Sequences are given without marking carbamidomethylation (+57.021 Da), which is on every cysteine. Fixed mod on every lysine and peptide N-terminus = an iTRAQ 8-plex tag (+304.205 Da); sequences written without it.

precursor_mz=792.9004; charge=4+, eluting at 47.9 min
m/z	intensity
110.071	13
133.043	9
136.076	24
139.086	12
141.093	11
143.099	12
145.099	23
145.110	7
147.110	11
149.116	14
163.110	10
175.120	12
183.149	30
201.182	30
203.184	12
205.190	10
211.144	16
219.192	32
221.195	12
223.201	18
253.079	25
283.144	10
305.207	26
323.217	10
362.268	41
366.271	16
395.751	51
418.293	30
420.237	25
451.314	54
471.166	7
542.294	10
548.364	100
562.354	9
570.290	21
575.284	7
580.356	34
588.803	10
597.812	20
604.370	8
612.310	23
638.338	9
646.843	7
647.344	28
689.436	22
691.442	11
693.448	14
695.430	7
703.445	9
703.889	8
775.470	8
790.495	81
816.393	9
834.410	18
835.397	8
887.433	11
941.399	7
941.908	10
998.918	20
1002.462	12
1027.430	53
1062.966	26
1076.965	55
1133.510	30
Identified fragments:
136.076  imm. Y
395.751  y4++
420.237  b1
451.314  y1
562.354  y2-H2O
580.356  y2
693.448  y3
790.495  y4
816.393  b5-H2O
834.410  b5
941.399  b13++
941.908  b13++ iso1
998.918  b14++
1027.430  b15++
1076.965  b16++
1133.510  b17++
Interpretation: DIDADYYGYRDDDDGVLIPLEK - 99%
Mods: only the fixed ones; Molecular formula: C127[13C]14H214N32[15N]2O48; Calculated monoisotopic mass: 3167.5760 Da; Mass error: -1.1 ppm; Intensity explained: 38%; Cleavages seen: 11 of 21; Source protein: Putative pre-mRNA-splicing factor ISY1-like (C7M84_004409, A0A423TKK2); Location: 149-170; Taxon: Penaeus vannamei; Observed mass: 3167.572 Da; Residues whose order the peaks leave open: I2-D5, Y6-D13

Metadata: The biological source of the sample is Penaeus vannamei. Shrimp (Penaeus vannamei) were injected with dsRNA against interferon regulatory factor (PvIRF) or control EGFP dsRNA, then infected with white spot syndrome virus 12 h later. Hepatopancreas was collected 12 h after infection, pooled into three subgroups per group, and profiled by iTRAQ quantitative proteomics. Experimental condition: material: hepatopancreas; treatment: white spot syndrome virus infection; time: 12 h post infection. Enzyme used for proteolysis: trypsin. MS used: Q Exactive HF.